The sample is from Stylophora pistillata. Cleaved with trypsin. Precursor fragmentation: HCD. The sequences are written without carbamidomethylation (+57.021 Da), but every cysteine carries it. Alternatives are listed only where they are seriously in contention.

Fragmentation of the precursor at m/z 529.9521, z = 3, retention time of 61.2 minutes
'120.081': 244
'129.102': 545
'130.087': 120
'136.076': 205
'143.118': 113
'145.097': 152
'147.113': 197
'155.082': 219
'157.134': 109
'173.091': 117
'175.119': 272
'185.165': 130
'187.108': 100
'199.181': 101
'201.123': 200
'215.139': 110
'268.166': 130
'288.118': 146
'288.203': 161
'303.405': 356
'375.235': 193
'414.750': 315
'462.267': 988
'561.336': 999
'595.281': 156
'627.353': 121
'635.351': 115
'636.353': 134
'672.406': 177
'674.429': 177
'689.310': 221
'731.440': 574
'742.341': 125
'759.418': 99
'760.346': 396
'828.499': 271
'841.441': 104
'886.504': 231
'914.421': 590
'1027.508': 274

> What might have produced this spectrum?
#1 KTDQTDAPGIVSSLR	99%

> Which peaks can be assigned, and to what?
155.082: internal-PG | 173.091: b3++ | 175.119: y1 | 187.108: internal-VS | 201.123: internal-SL | 268.166: internal-PGI | 288.118: internal-TDA | 288.203: y2 | 375.235: y3 | 414.750: y8++ | 462.267: y4 | 561.336: y5 | 689.310: b6 | 731.440: y7 | 742.341: b7-H2O | 760.346: b7 | 828.499: y8 | 914.421: b9 | 1027.508: b10

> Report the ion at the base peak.
At m/z 561.336: y5, corresponding to the last 5 residues (VSSLR), charge 1+.

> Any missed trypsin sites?
n = 1; after K1.

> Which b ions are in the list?
b3, b6, b7, b9 and b10.

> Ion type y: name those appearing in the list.
y1, y2, y3, y4, y5, y7 and y8.